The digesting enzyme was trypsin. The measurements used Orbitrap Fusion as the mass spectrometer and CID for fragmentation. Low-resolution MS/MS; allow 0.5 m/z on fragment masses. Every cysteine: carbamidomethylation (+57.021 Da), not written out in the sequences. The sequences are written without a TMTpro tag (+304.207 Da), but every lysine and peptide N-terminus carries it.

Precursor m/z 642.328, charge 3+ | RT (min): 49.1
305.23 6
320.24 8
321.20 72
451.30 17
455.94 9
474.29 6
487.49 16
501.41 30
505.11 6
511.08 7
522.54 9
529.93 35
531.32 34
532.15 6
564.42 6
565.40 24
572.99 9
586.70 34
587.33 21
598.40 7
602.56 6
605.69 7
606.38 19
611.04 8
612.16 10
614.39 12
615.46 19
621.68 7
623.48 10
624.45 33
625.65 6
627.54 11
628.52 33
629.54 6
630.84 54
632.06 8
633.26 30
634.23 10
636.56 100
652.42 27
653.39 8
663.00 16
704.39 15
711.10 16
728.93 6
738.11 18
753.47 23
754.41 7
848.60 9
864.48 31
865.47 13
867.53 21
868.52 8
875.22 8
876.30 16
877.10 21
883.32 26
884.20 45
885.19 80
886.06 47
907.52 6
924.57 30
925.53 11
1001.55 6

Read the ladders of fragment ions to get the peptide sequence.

Precursor neutral mass is 1923.962 Da (m/z 642.328, charge state 3+).

y ions, from the C-terminus, starting at water plus a proton (19.018):
y1 451.30: +432.28 = K(+304.21)
y2 565.40: +114.10 = N
y3 652.42: +87.02 = S
y4 753.47: +101.05 = T
y5 867.53: +114.06 = N
y6 924.57: +57.04 = G
Beyond the last y ion, up to the whole peptide (MH+): 1000.40 = an open gap

b series | from N-terminus | start H+ (1.007):
b? 633.26: +632.25 = an open gap
b? 704.39: +71.13 = A
b? 864.48: +160.09 = C(+57.02)
b? 1001.55: +137.07 = H

So far the sequence reads [gap 632.25]ACHGNTSNK, with masses in place of the unread parts.

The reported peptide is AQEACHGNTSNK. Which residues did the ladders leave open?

The gap of 632.25 is (+304.21)-AQE, calculated 632.345.
Whole peptide: calculated 1923.972 Da, measured 1923.962.

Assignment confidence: almost certain
What each peak is:
m/z 451.30: y1+
m/z 501.41: b6++
m/z 529.93: b7++
m/z 531.32: y7++
m/z 565.40: y2+
m/z 586.70: b8++
m/z 615.46: b3-H2O+
m/z 628.52: b9-H2O++
m/z 633.26: b3+
m/z 634.23: b3+ iso1
m/z 636.56: precursor-H2O+++
m/z 652.42: y3+
m/z 653.39: y3+ iso1
m/z 704.39: b4+
m/z 728.93: b11-H2O++
m/z 738.11: b11++
m/z 753.47: y4+
m/z 754.41: y4+ iso1
m/z 864.48: b5+
m/z 865.47: b5+ iso1
m/z 867.53: y5+
m/z 868.52: y5+ iso1
m/z 907.52: y6-NH3+
m/z 924.57: y6+
m/z 925.53: y6+ iso1
m/z 1001.55: b6+